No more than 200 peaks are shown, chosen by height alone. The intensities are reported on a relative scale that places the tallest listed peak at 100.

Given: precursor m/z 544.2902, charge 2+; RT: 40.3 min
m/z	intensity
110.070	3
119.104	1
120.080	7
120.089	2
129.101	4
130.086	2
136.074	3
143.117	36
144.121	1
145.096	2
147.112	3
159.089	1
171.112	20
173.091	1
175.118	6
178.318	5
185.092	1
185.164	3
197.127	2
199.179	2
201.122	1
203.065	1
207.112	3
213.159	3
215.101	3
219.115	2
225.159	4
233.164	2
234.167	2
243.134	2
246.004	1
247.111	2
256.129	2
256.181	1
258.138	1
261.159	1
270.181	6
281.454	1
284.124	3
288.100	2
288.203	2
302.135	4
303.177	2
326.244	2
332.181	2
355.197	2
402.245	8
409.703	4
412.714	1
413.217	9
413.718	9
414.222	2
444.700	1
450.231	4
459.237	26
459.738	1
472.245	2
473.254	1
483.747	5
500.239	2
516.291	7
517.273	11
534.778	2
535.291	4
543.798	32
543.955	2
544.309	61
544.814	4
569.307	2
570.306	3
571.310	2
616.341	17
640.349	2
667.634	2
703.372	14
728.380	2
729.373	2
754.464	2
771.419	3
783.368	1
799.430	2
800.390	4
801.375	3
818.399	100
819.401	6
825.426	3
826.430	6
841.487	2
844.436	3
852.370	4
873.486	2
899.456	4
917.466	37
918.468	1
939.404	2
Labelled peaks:
* 143.12 = a2
* 144.12 = a2 isotope
* 171.11 = b2
* 175.12 = y1
* 185.16 = internal IV-CO
* 203.07 = internal N(+0.98)S
* 213.16 = internal IV
* 215.10 = internal VN(+0.98)
* 270.18 = b3
* 284.12 = internal VN(+0.98)S-H2O
* 302.14 = internal VN(+0.98)S
* 303.18 = y2
* 402.25 = y3
* 409.70 = y7 2+
* 450.23 = y8-H2O 2+
* 459.24 = y8 2+
* 459.74 = y8 2+ isotope
* 517.27 = y4
* 616.34 = y5
* 703.37 = y6
* 800.39 = y7-H2O
* 801.38 = y7-NH3
* 818.40 = y7
* 819.40 = y7 isotope
* 899.46 = y8-H2O
* 917.47 = y8
* 918.47 = y8 isotope
Match: GIVN(+0.98)SVDVQR 99%
Mods: deamidation on N4
Theoretical neutral mass: 1086.5669 Da
Precursor mass error: -1.0 ppm
Explained intensity: 56%
Bond coverage: 8 of 9
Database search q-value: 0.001
Observed mass: 1086.566 Da
Stretches of unproven order: G1-I2

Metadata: Organisms in this study: Yarrowia lipolytica and Rhodotorula toruloides. Conditions of this sample: strain: IFO0880; material: cells; method: label-free data-dependent acquisition, Orbitrap Fusion Lumos. Proteins were subjected to digestion with trypsin. Ion dissociation was performed by HCD.